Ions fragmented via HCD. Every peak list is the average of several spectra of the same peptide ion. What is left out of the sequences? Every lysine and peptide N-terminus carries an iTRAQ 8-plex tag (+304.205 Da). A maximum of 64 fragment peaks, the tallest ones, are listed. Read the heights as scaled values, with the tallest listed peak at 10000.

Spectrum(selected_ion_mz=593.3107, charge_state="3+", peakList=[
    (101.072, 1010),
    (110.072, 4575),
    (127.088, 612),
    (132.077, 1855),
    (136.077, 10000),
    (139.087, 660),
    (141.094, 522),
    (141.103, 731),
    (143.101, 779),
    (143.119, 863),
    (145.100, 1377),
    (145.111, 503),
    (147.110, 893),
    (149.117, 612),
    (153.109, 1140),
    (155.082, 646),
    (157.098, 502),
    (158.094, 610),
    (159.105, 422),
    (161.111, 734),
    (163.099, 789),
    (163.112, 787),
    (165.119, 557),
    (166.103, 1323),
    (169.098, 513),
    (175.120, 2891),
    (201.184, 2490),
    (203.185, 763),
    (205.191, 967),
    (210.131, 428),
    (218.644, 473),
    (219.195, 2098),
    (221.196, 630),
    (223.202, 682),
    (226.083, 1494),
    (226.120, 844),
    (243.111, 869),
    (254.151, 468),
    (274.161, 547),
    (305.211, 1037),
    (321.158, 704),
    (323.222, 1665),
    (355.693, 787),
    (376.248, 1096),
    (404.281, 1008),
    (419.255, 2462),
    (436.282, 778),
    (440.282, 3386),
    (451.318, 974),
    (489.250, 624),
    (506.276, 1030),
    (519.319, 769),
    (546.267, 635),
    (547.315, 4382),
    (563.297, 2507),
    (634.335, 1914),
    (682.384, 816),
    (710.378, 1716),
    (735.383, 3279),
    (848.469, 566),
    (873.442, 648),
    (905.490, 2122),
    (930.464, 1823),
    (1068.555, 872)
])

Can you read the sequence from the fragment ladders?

The precursor's neutral mass is 1776.910 Da, given m/z 593.3107 and charge 3+.

From the C-terminus, the y series, with water plus one proton (19.018) as its origin:
y1 175.120: +156.102 = R
y 506.276: +331.156 = an unassigned stretch
y 563.297: +57.021 = G
y 634.335: +71.038 = A
y 735.383: +101.048 = T
y 848.469: +113.086 = L/I
y 905.490: +57.021 = G
y 1068.555: +163.065 = Y
Remainder from the last y ion to MH+: 709.36 = an unassigned stretch

b series | from N-terminus | start H+ (1.007):
b1 419.255: +418.248 = N with the terminal +304.21
b2 547.315: +128.060 = Q
b3 710.378: +163.063 = Y
b4 873.442: +163.064 = Y
b5 930.464: +57.022 = G

What the steps support is NQYYGLTAG<gap 331.156>R; they leave the rest open. Read L as L or I.

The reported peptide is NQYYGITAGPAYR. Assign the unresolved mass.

The gap of 331.156 is PAY, calculated 331.153.
Calculated mass 1776.910 Da; observed 1776.910 Da.

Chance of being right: 99%
Labelled peaks:
101.072,Q immonium
127.088,int. GP-CO
136.077,Y immonium
141.103,int. PA-CO
155.082,int. GP
158.094,y(1)-NH3
169.098,int. PA
175.120,y(1)
226.120,int. AGP
305.211,cleaved tag
321.158,y(2)-NH3
419.255,b(1)
489.250,y(4)-NH3
506.276,y(4)
519.319,a(2)
546.267,y(5)-NH3
547.315,b(2)
563.297,y(5)
634.335,y(6)
682.384,a(3)
710.378,b(3)
735.383,y(7)
848.469,y(8)
873.442,b(4)
905.490,y(9)
930.464,b(5)
1068.555,y(10)